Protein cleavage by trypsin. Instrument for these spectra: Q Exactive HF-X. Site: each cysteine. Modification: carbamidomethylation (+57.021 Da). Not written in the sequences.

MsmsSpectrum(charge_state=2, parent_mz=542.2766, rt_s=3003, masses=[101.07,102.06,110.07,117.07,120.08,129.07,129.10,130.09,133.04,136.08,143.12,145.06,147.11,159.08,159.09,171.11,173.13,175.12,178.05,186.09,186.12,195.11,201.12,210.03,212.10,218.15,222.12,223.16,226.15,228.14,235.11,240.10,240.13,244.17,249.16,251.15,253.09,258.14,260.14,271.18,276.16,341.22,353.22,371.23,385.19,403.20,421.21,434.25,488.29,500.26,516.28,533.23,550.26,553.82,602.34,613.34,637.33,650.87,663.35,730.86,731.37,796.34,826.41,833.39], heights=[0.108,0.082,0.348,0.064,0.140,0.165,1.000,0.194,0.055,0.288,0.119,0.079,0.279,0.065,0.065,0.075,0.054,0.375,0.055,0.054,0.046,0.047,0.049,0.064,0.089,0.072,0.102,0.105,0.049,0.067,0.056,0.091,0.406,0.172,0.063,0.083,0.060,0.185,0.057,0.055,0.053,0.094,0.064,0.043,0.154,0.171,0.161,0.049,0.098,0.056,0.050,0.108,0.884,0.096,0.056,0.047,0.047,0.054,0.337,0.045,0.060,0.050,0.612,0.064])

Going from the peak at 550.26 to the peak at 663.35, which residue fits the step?
Gap 113.09: leucine or isoleucine (L/I), residue mass 113.08.

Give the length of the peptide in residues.
8 residues long.

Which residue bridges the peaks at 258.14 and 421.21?
It works out to 163.07, which fits tyrosine (Y) (residue mass 163.06).

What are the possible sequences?
EKYLPYDR
Est. probability: 95%

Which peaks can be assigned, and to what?
mz,ion
102.06,a_1
136.08,immonium Y
175.12,y_1
240.13,b_2-18
258.14,b_2
403.20,b_3-18
421.21,b_3
516.28,b_4-18
533.23,y_4-17
550.26,y_4
663.35,y_5
826.41,y_6